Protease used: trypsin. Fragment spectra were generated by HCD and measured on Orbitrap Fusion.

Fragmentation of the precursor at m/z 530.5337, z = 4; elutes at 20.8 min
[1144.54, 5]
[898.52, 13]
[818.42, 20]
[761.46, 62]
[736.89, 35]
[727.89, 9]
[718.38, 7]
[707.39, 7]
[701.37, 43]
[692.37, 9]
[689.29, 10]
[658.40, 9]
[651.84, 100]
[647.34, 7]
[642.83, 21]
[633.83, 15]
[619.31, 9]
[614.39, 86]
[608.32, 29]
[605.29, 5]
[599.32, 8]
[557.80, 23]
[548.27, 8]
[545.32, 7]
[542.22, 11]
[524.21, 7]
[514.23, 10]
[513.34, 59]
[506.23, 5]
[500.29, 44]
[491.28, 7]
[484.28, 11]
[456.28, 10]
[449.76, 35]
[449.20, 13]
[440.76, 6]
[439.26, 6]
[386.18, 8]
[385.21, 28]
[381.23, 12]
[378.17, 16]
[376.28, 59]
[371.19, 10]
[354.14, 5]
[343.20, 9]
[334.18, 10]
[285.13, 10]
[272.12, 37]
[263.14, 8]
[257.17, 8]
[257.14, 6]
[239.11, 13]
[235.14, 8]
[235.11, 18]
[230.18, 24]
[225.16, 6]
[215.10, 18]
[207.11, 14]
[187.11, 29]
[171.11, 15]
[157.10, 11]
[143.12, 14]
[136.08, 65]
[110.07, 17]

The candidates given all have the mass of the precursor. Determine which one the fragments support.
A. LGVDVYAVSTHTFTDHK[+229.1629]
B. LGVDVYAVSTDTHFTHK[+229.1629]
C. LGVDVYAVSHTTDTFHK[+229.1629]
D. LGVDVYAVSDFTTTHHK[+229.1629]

Candidate B, LGVDVYAVSTDTHFTHK[+229.1629]. Matched b and y ions by option: 14 for A, 20 for B, 15 for C and 13 for D.

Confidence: 99%
Peak identities: 376.28 = y1, 513.34 = y2, 257.17 = y2^2, 614.39 = y3, 761.46 = y4, 381.23 = y4^2, 898.52 = y5, 449.76 = y5^2, 500.29 = y6^2, 557.80 = y7^2, 608.32 = y8^2, 651.84 = y9^2, 701.37 = y10^2, 736.89 = y11^2, 818.42 = y12^2, 171.11 = b2, 385.21 = b4, 484.28 = b5, 647.34 = b6, 718.38 = b7, 440.76 = y5-18^2, 491.28 = y6-18^2, 599.32 = y8-18^2, 642.83 = y9-18^2, 692.37 = y10-18^2, 727.89 = y11-18^2, 143.12 = a2, 456.28 = a5, 157.10 = internal GV, 187.11 = internal VS, 207.11 = internal YA-28, 215.10 = internal VD, 235.11 = internal YA, 235.14 = internal VY-28, 239.11 = internal TH, 257.14 = internal HF-28, 263.14 = internal VY, 272.12 = internal GVD, 285.13 = internal HF, 334.18 = internal VYA, 354.14 = internal DTH, 371.19 = internal GVDV, 378.17 = internal DVY, 386.18 = internal THF, 449.20 = internal DVYA, 110.07 = Imm-H, 136.08 = Imm-Y